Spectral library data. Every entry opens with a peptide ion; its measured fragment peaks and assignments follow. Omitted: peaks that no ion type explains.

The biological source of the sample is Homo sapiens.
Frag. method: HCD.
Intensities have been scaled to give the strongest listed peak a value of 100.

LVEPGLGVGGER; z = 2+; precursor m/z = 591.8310
127.09 2 int(PG-CO)
143.12 11 int(GL-CO)
155.08 11 int(PG)
158.09 1 y1-NH3+
171.11 3 int(GL)
175.12 12 y1+
185.17 76 a2+
213.16 39 b2+
228.14 2 int(GLG)
229.12 2 int(VE)
268.17 7 int(PGL)
314.21 2 a3+
324.19 1 b3-H2O+
325.19 4 int(PGLG)
342.21 4 b3+
361.18 3 y3+
400.19 1 y4-H2O+
401.18 3 y4-NH3+
418.21 39 y4+
421.23 11 y9++
424.26 4 int(PGLGV)
517.27 13 y5+
535.29 1 y11++
556.29 1 y6-H2O+
557.27 3 y6-NH3+
574.30 61 y6+
687.38 12 y7+
727.38 1 y8-NH3+
744.40 22 y8+
823.45 3 y9-H2O+
841.46 100 y9+
952.49 9 y10-H2O+
970.50 17 y10+
1069.57 1 y11+
P(correct): 0.99

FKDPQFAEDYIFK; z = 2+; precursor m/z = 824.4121
120.08 64 F immonium
129.10 100 y1-H2O+
130.09 8 y1-NH3+
136.08 22 Y immonium
147.11 23 y1+
276.17 43 b2+
294.18 39 y2+
341.18 7 int(KDP)
373.19 15 b3-H2O+
391.20 65 b3+
407.27 4 y3+
570.33 21 y4+
629.31 18 y10++
688.29 7 int(PQFAED)
750.87 9 y12++
817.38 6 b7-NH3+
885.44 25 y7+
1032.51 26 y8+
1257.62 62 y10+
1354.63 6 b11+
1372.64 29 y11+
P(correct): 0.90

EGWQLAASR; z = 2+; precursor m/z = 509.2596
158.09 3 y1-NH3+
159.09 69 W immonium
169.06 5 b2-H2O+
175.12 11 y1+
185.13 1 int(LA)
187.07 2 b2+
216.11 2 int(GW-CO)
242.15 1 int(QL)
244.11 6 int(GW)
245.12 4 y2-NH3+
262.15 17 y2+
314.18 11 y6-H2O++
315.15 17 int(WQ)
315.18 1 y3-H2O+
333.19 33 y3+
355.14 25 b3-H2O+
372.17 18 int(GWQ)
373.15 7 b3+
386.22 1 y4-H2O+
387.20 3 y4-NH3+
404.23 100 y4+
416.23 3 y7++
483.20 22 b4-H2O+
499.30 1 y5-H2O+
501.21 4 b4+
517.31 99 y5+
596.28 7 b5-H2O+
614.30 1 b5+
627.36 5 y6-H2O+
628.34 31 y6-NH3+
645.37 61 y6+
831.45 6 y7+
888.47 4 y8+
P(correct): 0.99

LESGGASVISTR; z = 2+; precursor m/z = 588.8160
158.09 3 y1-NH3+
175.12 21 y1+
202.08 7 int(SGG)
215.14 60 a2+
240.13 3 int(ASV-H2O)
243.13 33 b2+
258.14 10 int(ASV)
273.12 4 int(SGGA)
276.17 2 y2+
312.15 2 b3-H2O+
330.16 3 b3+
346.17 3 y3-NH3+
363.20 14 y3+
459.25 2 y4-NH3+
476.28 22 y4+
575.35 12 y5+
662.38 31 y6+
733.42 12 y7+
790.44 16 y8+
847.46 27 y9+
934.49 100 y10+
1045.53 5 y11-H2O+
1063.54 16 y11+
P(correct): 0.99